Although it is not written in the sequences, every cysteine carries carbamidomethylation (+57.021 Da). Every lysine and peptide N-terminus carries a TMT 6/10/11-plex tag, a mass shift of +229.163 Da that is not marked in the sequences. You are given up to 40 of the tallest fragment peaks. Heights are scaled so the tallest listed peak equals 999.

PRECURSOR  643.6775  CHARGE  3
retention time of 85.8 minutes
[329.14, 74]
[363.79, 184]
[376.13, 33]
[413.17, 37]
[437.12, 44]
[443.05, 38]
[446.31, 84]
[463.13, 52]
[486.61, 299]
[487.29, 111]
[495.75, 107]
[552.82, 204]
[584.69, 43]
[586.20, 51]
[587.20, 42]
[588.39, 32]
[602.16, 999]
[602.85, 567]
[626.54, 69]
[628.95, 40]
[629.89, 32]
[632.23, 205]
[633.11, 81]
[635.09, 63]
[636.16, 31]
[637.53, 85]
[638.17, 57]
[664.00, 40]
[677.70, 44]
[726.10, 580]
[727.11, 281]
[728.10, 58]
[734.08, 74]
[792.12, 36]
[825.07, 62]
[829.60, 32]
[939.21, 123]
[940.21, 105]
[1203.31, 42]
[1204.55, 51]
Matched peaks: 329.14 -> y3 +GPR; 443.05 -> y4 +N; 628.95 -> y5 +W; 726.10 -> y6 +P; 363.79 -> y6²⁺; 825.07 -> y7 +V; 413.17 -> y7²⁺; 939.21 -> y8 +N; 586.20 -> b4; 446.31 -> b7²⁺ +GFT; 495.75 -> b8²⁺ +V; 552.82 -> b9²⁺ +N; 1203.31 -> b10 +V; 602.16 -> b10²⁺; 486.61 -> b8-H2O²⁺; 637.53 -> precursor-H2O³⁺; 727.11 -> y6+i
Sequence: DAGIGFTVNVPWNGPR, 90%
Modified residues: only the fixed ones; Molecular formula: C85[13C]4H134N23[15N]O24; Intensity explained: 63%; Species: Mus musculus; Measured neutral mass: 1928.011 Da

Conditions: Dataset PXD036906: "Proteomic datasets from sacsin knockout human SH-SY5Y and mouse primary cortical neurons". Taxonomy: Mus musculus. The peptides result from digestion with trypsin. The fragmentation method was CID. Fragment m/z values are accurate only to about 0.5.